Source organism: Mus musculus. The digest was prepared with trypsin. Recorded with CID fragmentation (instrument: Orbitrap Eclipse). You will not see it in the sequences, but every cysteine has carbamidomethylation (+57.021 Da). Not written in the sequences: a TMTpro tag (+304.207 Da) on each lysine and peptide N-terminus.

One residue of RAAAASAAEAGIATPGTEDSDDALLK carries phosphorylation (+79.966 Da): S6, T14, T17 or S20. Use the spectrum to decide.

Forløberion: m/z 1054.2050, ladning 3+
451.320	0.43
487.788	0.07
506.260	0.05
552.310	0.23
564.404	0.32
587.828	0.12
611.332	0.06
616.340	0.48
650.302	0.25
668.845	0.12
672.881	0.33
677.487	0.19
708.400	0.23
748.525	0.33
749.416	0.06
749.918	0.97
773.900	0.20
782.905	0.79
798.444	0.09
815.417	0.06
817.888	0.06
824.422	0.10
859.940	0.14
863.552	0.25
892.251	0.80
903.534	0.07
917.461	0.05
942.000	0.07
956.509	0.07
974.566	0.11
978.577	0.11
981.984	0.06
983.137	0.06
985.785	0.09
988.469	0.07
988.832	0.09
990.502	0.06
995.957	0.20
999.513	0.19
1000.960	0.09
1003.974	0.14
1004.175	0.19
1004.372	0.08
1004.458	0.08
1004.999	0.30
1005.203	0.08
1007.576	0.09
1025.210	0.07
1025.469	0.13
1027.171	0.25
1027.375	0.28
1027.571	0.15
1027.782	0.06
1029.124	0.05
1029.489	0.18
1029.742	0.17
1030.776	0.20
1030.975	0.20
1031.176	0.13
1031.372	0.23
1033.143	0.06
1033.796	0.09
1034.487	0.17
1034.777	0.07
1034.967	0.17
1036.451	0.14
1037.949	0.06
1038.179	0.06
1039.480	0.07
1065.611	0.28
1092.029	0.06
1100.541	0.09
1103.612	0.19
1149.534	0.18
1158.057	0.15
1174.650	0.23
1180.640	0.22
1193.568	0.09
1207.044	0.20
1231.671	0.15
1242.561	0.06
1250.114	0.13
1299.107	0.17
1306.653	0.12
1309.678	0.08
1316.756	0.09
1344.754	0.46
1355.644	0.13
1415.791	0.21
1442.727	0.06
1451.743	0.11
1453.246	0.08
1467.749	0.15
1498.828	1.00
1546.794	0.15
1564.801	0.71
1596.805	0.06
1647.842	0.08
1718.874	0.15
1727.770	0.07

The position is T14, as in RAAAASAAEAGIAT(+79.97)PGTEDSDDALLK. ion(s): y12++ at 782.905, y11 at 1467.749 and y12 at 1564.801 | fits: T14 | does not fit: T17. It is T14, and not S20, that fits y12++ at 782.905, y7 at 1065.611 and y12 at 1564.801. The ion evidence from b11++ at 616.340, b12++ at 672.881 and b12 at 1344.754 matches a modified T14 and not a modification on S6.

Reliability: very strong
Assignments: [(451.320, "y1"), (487.788, "b8++"), (552.310, "b9++"), (564.404, "y2"), (587.828, "b10++"), (616.340, "b11++"), (672.881, "b12++"), (677.487, "y3"), (708.400, "b13++"), (748.525, "y4"), (749.918, "b14-H3PO4++"), (773.900, "y12-H2O++"), (782.905, "y12++"), (798.444, "b15-H3PO4++"), (824.422, "y13-H3PO4++"), (859.940, "y14-H3PO4++"), (863.552, "y5"), (903.534, "b7"), (917.461, "b17-H2O++"), (942.000, "b18-H3PO4++"), (974.566, "b8"), (978.577, "y6"), (981.984, "b18-H2O++"), (999.513, "b19-H3PO4++"), (1065.611, "y7"), (1100.541, "b21-H3PO4++"), (1103.612, "b9"), (1149.534, "b21++"), (1158.057, "b22-H3PO4++"), (1174.650, "b10"), (1180.640, "y8"), (1193.568, "b23-H3PO4++"), (1207.044, "b22++"), (1231.671, "b11"), (1242.561, "b23++"), (1250.114, "b24-H3PO4++"), (1299.107, "b24++"), (1306.653, "b25-H3PO4++"), (1309.678, "y9"), (1316.756, "a12"), (1344.754, "b12"), (1355.644, "b25++"), (1415.791, "b13"), (1467.749, "y11"), (1498.828, "b14-H3PO4"), (1546.794, "y12-H2O"), (1564.801, "y12"), (1596.805, "b14"), (1647.842, "y13-H3PO4"), (1718.874, "y14-H3PO4")]